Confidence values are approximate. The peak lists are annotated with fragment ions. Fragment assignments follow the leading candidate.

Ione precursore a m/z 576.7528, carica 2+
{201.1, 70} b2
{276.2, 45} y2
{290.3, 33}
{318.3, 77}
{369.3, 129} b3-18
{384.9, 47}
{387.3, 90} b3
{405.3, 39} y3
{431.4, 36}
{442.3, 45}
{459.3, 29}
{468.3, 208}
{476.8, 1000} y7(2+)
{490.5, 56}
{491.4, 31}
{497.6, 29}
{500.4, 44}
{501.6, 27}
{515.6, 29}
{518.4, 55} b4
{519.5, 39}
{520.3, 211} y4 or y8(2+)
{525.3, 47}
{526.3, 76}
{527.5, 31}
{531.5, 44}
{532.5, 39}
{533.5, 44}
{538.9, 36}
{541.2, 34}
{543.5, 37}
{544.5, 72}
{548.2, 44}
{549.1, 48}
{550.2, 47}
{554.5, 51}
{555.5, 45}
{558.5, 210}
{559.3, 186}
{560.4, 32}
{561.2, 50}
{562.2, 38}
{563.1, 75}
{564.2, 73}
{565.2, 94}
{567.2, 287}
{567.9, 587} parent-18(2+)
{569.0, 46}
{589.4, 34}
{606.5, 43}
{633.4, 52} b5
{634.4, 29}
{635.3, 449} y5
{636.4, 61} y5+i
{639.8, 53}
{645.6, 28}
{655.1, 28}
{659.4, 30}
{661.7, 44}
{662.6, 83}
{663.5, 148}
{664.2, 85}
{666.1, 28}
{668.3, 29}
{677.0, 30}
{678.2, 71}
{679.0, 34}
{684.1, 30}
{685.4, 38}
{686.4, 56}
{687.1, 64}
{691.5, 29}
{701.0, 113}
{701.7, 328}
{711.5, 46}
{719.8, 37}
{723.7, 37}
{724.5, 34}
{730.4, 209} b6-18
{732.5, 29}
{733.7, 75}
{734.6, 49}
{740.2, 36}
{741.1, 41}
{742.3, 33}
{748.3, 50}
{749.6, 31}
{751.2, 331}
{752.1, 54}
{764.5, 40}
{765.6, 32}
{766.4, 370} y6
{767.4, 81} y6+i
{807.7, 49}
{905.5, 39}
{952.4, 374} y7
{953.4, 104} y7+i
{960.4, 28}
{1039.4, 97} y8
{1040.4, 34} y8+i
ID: LSWMDDETR - 0.99
Modified residues: none | Mass error: -0.6 ppm | Share of listed intensity explained: 45% | Backbone bonds with an ion: 7 of 8 | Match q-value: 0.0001 | Residues whose order the peaks leave open: T8-R9

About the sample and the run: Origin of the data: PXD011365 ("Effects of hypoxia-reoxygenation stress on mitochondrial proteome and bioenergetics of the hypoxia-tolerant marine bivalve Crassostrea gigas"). The sample is from Magallana gigas. Experimental condition: material: gill mitochondria; extract: phosphoprotein-enriched mitochondrial proteins. Enzyme used for proteolysis: trypsin. Fragmentation by CID. MS2 resolution: low (0.5 m/z tolerance).